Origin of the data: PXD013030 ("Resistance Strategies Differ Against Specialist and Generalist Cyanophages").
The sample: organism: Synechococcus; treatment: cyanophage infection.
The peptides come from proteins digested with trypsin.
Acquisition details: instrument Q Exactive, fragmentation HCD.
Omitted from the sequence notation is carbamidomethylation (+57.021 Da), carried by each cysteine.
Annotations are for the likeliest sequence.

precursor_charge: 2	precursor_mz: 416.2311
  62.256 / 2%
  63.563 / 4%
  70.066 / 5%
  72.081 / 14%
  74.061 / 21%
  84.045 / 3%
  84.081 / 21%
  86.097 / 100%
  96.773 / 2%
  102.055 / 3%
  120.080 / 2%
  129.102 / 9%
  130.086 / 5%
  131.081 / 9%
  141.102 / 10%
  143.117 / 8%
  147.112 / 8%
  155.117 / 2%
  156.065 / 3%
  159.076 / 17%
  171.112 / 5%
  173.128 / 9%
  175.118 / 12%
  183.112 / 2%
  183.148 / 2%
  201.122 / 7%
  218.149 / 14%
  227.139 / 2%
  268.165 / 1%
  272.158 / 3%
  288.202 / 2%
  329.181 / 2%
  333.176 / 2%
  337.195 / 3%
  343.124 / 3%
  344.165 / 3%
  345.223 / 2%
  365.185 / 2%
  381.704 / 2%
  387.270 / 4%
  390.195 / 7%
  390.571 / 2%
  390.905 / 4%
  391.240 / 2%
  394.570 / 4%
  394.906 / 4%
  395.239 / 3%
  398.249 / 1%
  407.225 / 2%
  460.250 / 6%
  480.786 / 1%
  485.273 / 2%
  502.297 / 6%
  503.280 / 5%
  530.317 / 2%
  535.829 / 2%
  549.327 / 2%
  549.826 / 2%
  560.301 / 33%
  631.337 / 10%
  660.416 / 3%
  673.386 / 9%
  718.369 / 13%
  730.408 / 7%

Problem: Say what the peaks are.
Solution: y1 +K = 147.112; y2 +A = 218.149; y3 +D = 333.176; y4 +G = 390.195; y5 +L = 503.280; y6 +G = 560.301; y7 +L = 673.386; y7²⁺ = 337.195; y8 +G = 730.408; b2 +TG = 159.076; b3 +L = 272.158; b4 +G = 329.181; y1-H2O = 129.102; y1-NH3 = 130.086; y2-NH3 = 201.122; y5-H2O = 485.273; a1 = 74.061; a2 = 131.081; precursor-H2O²⁺ = 407.225; int(GL-CO) = 143.117; int(GL) = 171.112; K-NH3 immonium = 84.081; L/I immonium = 86.097

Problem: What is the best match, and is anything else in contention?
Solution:
  TGLGLGDAK (prob. 99%)